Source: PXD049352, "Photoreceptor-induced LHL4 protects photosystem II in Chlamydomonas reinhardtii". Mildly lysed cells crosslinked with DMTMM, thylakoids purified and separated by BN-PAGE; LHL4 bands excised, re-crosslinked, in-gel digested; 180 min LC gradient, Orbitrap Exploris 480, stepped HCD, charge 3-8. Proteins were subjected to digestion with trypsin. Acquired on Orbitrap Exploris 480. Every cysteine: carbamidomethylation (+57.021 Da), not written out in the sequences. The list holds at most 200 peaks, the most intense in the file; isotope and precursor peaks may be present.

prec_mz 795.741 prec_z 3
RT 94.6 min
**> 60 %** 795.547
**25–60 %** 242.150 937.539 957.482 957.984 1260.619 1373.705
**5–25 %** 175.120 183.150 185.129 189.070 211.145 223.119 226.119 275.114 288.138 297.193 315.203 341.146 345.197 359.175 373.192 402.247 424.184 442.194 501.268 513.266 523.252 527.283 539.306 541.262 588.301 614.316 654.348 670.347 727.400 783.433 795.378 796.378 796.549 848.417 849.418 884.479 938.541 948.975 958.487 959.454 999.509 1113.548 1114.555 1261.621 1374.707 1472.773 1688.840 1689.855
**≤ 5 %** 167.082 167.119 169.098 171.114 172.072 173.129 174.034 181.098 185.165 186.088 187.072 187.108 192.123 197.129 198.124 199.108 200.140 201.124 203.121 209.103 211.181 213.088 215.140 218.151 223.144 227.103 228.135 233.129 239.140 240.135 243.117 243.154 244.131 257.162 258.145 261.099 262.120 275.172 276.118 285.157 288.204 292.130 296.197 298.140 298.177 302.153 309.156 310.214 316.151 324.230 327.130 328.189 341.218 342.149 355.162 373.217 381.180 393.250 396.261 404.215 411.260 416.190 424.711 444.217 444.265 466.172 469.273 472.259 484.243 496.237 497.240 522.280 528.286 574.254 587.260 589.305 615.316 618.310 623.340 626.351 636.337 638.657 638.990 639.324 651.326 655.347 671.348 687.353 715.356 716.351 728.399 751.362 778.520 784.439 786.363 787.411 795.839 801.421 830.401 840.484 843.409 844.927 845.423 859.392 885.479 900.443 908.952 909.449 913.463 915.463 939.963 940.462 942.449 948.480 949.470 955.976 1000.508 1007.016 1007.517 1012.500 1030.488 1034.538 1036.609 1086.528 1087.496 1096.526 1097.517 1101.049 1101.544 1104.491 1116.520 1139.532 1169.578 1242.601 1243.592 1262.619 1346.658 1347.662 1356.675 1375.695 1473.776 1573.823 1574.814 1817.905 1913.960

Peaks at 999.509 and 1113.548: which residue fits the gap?
The gap amounts to 114.039; the matching residue is asparagine (N) at residue mass 114.043.

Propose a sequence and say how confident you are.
{"AIGMVPQDTVLFNDTIMHNIR": "99%"}

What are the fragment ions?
{"167.12": "b2-H2O", "171.11": "int. IG", "173.13": "int. TV-CO", "175.12": "y1", "185.13": "b2", "189.07": "int. GM", "197.13": "int. VP", "198.12": "int. PQ-CO", "200.14": "int. NI-CO", "201.12": "int. TV", "215.14": "int. TI", "226.12": "int. PQ", "228.14": "int. NI", "242.15": "b3", "243.15": "b3 iso1", "262.12": "int. FN", "288.14": "int. GMV", "288.20": "y2", "298.14": "int. DTV-H2O", "302.15": "int. IGM", "316.15": "int. DTV", "341.15": "int. PQD", "342.15": "int. PQD iso1", "345.20": "a4", "373.19": "b4", "402.25": "y3", "442.19": "int. PQDT", "444.27": "a5", "472.26": "b5", "496.24": "int. IMHN", "522.28": "y4-NH3", "539.31": "y4", "541.26": "int. PQDTV", "654.35": "int. PQDTVL", "655.35": "int. PQDTVL iso1", "670.35": "y5", "671.35": "y5 iso1", "687.35": "y11++", "715.36": "y18+++", "783.43": "y6", "784.44": "y6 iso1", "787.41": "y13++", "844.93": "y14++", "845.42": "y14++ iso1", "884.48": "y7", "885.48": "y7 iso1", "900.44": "y15-NH3++", "908.95": "y15++", "909.45": "y15++ iso1", "948.48": "y16-H2O++", "948.98": "y16-NH3++", "949.47": "y16-NH3++ iso1", "957.48": "y16++", "957.98": "y16++ iso1", "958.49": "y16++ iso2", "999.51": "y8", "1000.51": "y8 iso1", "1007.02": "y17++", "1007.52": "y17++ iso1", "1096.53": "y9-NH3", "1101.05": "y19++", "1101.54": "y19++ iso1", "1113.55": "y9", "1114.56": "y9 iso1", "1242.60": "y10-H2O", "1243.59": "y10-NH3", "1260.62": "y10", "1261.62": "y10 iso1", "1262.62": "y10 iso2", "1356.68": "y11-NH3", "1373.71": "y11", "1374.71": "y11 iso1", "1472.77": "y12", "1473.78": "y12 iso1", "1573.82": "y13", "1574.81": "y13 iso1", "1688.84": "y14", "1689.86": "y14 iso1", "1913.96": "y16"}